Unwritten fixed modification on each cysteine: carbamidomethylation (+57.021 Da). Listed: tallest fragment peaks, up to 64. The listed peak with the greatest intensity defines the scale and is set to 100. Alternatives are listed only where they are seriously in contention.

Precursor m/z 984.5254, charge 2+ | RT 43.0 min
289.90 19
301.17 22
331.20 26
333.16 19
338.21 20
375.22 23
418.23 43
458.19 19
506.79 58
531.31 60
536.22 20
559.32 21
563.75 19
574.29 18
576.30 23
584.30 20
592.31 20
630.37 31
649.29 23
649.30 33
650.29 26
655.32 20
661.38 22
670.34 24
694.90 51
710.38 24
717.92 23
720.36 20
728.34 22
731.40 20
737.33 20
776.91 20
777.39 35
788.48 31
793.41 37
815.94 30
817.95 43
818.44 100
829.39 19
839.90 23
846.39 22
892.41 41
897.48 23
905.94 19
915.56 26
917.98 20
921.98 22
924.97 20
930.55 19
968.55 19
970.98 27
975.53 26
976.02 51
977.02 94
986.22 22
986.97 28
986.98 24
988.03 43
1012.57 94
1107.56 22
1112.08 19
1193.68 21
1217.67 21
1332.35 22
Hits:
#1 WFSDLKDFSLVVISPSK | confident
Modifications: none
Elemental formula: C94H142N20O26
Monoisotopic mass: 1967.0404 Da
Intensity explained: 24%
Cleavages seen: 10 of 16
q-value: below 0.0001
Observed mass: 1967.036 Da
Residues whose order the peaks leave open: W1-F2, S3-D4, F8-S9, L10-V11, P15-K17
Peaks accounted for:
289.90 19 unassigned
301.17 22 unassigned
331.20 26 y3
333.16 19 unassigned
338.21 20 unassigned
375.22 23 unassigned
418.23 43 y4
458.19 19 unassigned
506.79 58 unassigned
531.31 60 y5
536.22 20 b4
559.32 21 unassigned
563.75 19 b9^2
574.29 18 unassigned
576.30 23 unassigned
584.30 20 unassigned
592.31 20 unassigned
630.37 31 y6
649.29 23 unassigned
649.30 33 b5
650.29 26 unassigned
655.32 20 unassigned
661.38 22 unassigned
670.34 24 unassigned
694.90 51 unassigned
710.38 24 b12-18^2
717.92 23 unassigned
720.36 20 unassigned
728.34 22 unassigned
731.40 20 unassigned
737.33 20 unassigned
776.91 20 unassigned
777.39 35 b6
788.48 31 unassigned
793.41 37 unassigned
815.94 30 unassigned
817.95 43 y15^2
818.44 100 unassigned
829.39 19 unassigned
839.90 23 unassigned
846.39 22 unassigned
892.41 41 b7
897.48 23 unassigned
905.94 19 unassigned
915.56 26 unassigned
917.98 20 unassigned
921.98 22 unassigned
924.97 20 unassigned
930.55 19 unassigned
968.55 19 unassigned
970.98 27 unassigned
975.53 26 precursor-18^2
976.02 51 precursor-17^2
977.02 94 unassigned
986.22 22 unassigned
986.97 28 unassigned
986.98 24 unassigned
988.03 43 unassigned
1012.57 94 unassigned
1107.56 22 unassigned
1112.08 19 unassigned
1193.68 21 unassigned
1217.67 21 unassigned
1332.35 22 unassigned

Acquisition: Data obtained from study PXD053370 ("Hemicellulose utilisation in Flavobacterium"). The biological source of the sample is Flavobacterium sp. F52. The sample: strain: DSM2064 (UW101); material: whole cells; medium: minimal A medium with xyloglucan. Protease used: trypsin. MS/MS acquired on Orbitrap Fusion.